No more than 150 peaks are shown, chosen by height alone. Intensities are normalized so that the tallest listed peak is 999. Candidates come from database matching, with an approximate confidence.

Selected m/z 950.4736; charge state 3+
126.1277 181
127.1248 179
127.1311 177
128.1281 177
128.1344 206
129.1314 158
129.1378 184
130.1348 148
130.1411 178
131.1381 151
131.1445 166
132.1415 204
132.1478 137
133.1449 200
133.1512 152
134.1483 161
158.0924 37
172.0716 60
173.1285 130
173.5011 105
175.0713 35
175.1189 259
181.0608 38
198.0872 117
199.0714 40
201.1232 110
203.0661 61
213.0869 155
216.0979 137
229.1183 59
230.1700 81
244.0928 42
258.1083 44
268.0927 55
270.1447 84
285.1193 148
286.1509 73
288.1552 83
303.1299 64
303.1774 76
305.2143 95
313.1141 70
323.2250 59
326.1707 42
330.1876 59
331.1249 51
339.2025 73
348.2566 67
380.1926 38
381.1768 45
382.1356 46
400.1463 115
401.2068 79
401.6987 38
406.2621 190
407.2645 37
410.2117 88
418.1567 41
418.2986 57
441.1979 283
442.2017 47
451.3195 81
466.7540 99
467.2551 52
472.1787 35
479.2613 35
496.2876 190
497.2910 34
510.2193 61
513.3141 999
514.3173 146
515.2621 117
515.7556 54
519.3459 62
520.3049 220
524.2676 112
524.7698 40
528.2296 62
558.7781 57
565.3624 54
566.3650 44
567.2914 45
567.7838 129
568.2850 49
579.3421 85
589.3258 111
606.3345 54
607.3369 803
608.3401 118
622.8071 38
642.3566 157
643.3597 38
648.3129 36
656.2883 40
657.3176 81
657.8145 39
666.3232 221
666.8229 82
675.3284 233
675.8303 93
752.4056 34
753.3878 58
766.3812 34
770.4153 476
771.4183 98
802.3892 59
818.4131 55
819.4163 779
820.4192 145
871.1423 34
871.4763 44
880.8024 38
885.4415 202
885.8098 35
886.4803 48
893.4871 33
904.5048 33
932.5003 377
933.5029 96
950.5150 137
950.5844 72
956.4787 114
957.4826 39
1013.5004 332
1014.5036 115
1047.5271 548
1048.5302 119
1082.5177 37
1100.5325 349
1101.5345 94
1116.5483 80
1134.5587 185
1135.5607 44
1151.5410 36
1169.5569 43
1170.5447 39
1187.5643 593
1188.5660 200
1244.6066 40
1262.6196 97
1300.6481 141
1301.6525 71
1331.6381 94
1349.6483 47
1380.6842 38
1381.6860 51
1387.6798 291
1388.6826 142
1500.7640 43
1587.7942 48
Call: [+304.2071]-TNSPDLDSQSLSLSSGADQEPLQR, high
Mods: a TMTpro tag on the N-terminus; Chemical formula: C111[13C]7H194N32[15N]2O47; Monoisotopic mass: 2848.4011 Da; Matched intensity: 80%; Precursor neutral mass: 2848.399 Da
Annotated peaks: 126.1277 reporter ion; 127.1248 reporter ion; 127.1311 reporter ion; 128.1281 reporter ion; 128.1344 reporter ion; 129.1314 reporter ion; 129.1378 reporter ion; 130.1348 reporter ion; 130.1411 reporter ion; 131.1381 reporter ion; 131.1445 reporter ion; 132.1415 reporter ion; 132.1478 reporter ion; 133.1449 reporter ion; 133.1512 reporter ion; 134.1483 reporter ion; 158.0924 y1-NH3; 173.1285 internal SL-CO; 175.0713 internal SS; 175.1189 y1; 198.0872 internal SQ-H2O; 201.1232 internal SL; 203.0661 internal DS; 213.0869 internal PD; 216.0979 internal SQ; 229.1183 internal DL; 244.0928 internal DQ; 258.1083 internal QE; 270.1447 internal SLS-H2O; 285.1193 internal SQS-H2O; 286.1509 y2-NH3; 288.1552 internal SLS; 303.1299 internal SQS; 303.1774 y2; 305.2143 tag ion; 313.1141 internal DSQ-H2O; 326.1707 internal PDL; 331.1249 internal DSQ; 339.2025 internal PLQ; 406.2621 b1; 407.2645 b1 13C; 418.1567 internal DSQS; 441.1979 internal PDLD; 442.2017 internal PDLD 13C; 496.2876 y4-NH3; 497.2910 y4-NH3 13C; 513.3141 y4; 514.3173 y4 13C; 520.3049 b2; 528.2296 internal PDLDS; 579.3421 a3; 589.3258 b3-H2O; 607.3369 b3; 608.3401 b3 13C; 642.3566 y5; 643.3597 y5 13C; 656.2883 internal PDLDSQ; 752.4056 y6-H2O; 753.3878 y6-NH3; 770.4153 y6; 771.4183 y6 13C; 802.3892 b5-NH3; 819.4163 b5; 820.4192 b5 13C; 885.4415 y7; 904.5048 a6; 932.5003 b6; 933.5029 b6 13C; 956.4787 y8; 957.4826 y8 13C; 1013.5004 y9; 1014.5036 y9 13C; 1047.5271 b7; 1048.5302 b7 13C; 1082.5177 y10-H2O; 1100.5325 y10; 1101.5345 y10 13C; 1116.5483 b8-H2O; 1134.5587 b8; 1135.5607 b8 13C; 1169.5569 y11-H2O; 1170.5447 y11-NH3; 1187.5643 y11; 1188.5660 y11 13C; 1244.6066 b9-H2O; 1262.6196 b9; 1300.6481 y12; 1301.6525 y12 13C; 1331.6381 b10-H2O; 1349.6483 b10; 1387.6798 y13; 1388.6826 y13 13C; 1500.7640 y14; 1587.7942 y15

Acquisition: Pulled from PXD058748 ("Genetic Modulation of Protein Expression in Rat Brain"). The sample comes from Rattus norvegicus. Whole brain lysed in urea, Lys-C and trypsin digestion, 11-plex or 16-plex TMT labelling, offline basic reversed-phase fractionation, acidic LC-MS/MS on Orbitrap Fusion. Recorded for this sample: material: whole brain. Digestion was done with trypsin. MS instrument: Orbitrap Fusion | fragmentation: HCD.